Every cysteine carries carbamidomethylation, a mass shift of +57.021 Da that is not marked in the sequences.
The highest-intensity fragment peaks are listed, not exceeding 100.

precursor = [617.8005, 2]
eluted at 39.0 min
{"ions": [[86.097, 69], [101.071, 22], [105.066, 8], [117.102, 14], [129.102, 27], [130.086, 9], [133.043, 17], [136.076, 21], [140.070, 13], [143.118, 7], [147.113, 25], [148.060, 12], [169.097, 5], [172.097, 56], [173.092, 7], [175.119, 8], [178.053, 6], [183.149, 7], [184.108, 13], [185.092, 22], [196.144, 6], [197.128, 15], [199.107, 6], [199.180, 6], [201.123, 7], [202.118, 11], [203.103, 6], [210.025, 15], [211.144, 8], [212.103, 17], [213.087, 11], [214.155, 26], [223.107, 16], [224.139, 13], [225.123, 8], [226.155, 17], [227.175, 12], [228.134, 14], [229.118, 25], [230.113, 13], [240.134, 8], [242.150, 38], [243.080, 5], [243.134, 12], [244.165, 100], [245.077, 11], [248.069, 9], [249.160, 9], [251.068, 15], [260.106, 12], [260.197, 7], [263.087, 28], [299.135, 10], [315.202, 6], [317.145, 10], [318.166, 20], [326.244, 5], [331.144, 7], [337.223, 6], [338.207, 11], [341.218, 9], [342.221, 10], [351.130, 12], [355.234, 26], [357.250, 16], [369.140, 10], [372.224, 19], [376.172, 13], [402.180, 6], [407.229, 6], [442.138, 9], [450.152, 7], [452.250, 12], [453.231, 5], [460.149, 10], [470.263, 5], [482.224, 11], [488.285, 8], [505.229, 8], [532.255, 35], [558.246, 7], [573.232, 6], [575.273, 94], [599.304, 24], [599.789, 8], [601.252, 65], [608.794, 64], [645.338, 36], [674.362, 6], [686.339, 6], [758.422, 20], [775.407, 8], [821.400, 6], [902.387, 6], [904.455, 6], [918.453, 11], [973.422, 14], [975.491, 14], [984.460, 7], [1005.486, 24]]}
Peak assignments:
147.113  y1
244.165  y2
315.202  y3
372.224  y4
532.255  y5
645.338  y6
758.422  y7
918.453  y8
1005.486  y9
230.113  b2
317.145  b3
129.102  y1-18
130.086  y1-17
226.155  y2-18
212.103  b2-18
213.087  b2-17
299.135  b3-18
460.149  b4-17
573.232  b5-17
902.387  b8-18
973.422  b9-18
101.071  a1
202.118  a2
608.794  precursor-18^2+
331.144  int(LCG)
402.180  int(LCGA)
86.097  immonium L/I
133.043  immonium C(cam)
Proposed peptides:
1) QTSCLLCGAPK (confident)
Modified residues: only the fixed ones; Elemental formula: C50H87N15O17S2; Mass error: +1.5 ppm; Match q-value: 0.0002; Organism: Porites lobata; Order taken from the database: Q1-T2

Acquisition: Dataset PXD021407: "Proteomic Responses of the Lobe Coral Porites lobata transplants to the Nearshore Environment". Derived from Porites lobata. Sample details: material: coral fragment; extract: host S9 post-mitochondrial protein fraction, tryptic digest. The proteins had been digested by trypsin. MS/MS on Q Exactive, fragmentation by HCD.